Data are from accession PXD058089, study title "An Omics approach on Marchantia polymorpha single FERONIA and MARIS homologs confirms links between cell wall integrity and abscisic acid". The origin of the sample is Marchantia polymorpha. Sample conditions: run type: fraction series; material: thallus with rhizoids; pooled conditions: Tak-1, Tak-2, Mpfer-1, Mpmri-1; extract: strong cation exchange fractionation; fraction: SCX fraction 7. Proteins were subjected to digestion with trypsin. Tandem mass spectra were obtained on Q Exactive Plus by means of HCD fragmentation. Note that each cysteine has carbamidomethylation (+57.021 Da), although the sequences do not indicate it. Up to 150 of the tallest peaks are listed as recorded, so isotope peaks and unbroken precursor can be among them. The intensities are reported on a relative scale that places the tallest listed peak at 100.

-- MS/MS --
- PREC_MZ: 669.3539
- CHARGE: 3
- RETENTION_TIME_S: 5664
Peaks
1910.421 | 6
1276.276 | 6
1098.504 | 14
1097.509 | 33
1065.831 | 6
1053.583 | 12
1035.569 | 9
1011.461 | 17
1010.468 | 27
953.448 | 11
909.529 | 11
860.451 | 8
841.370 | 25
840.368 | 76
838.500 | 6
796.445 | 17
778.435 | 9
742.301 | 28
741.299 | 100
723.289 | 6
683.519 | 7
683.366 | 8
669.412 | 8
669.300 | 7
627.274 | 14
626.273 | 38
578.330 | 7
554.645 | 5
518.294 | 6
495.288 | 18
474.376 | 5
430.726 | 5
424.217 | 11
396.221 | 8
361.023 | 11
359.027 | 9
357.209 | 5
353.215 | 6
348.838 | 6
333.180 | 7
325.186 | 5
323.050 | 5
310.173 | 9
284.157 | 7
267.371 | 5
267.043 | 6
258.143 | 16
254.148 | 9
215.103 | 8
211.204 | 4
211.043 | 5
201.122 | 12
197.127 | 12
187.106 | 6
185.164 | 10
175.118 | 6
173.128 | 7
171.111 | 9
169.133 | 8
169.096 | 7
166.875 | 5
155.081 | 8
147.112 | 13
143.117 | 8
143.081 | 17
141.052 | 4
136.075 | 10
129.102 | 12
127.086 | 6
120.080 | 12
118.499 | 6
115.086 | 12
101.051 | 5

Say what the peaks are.
147.11 y1 +K | 310.17 y2 +Y | 424.22 y3 +N | 626.27 y5 +SD | 741.30 y6 +D | 840.37 y7 +V | 953.45 y8 +L | 1010.47 y9 +G | 1097.51 y10 +S | 143.08 b2 +AA | 396.22 b5 +GPV | 495.29 b6 +V | 683.37 b8 +TS | 796.45 b9 +L | 909.53 b10 +L | 1053.58 b12 +SG | 129.10 y1-H2O | 723.29 y6-H2O | 578.33 b7-H2O | 778.44 b9-H2O | 1035.57 b12-H2O | 115.09 a2 | 127.09 int. GP-CO | 143.12 int. GL-CO | 155.08 int. GP | 169.13 int. PV-CO | 171.11 int. GL | 173.13 int. VT-CO | 197.13 int. PV | 201.12 int. VT | 254.15 int. GPV | 258.14 int. LSG | 325.19 int. AGPV | 353.22 int. GPVV | 357.21 int. SGLV | 136.08 Imm-Y | 627.27 y5 M+1 | 742.30 y6 M+1 | 841.37 y7 M+1 | 1098.50 y10 M+1

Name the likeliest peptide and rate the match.
AAGPVVTSLLSGLVDSDNYK
P(correct): 99%

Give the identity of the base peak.
Assignment for m/z 741.299: y6, i.e. the last 6 residues (DSDNYK), charge 1+.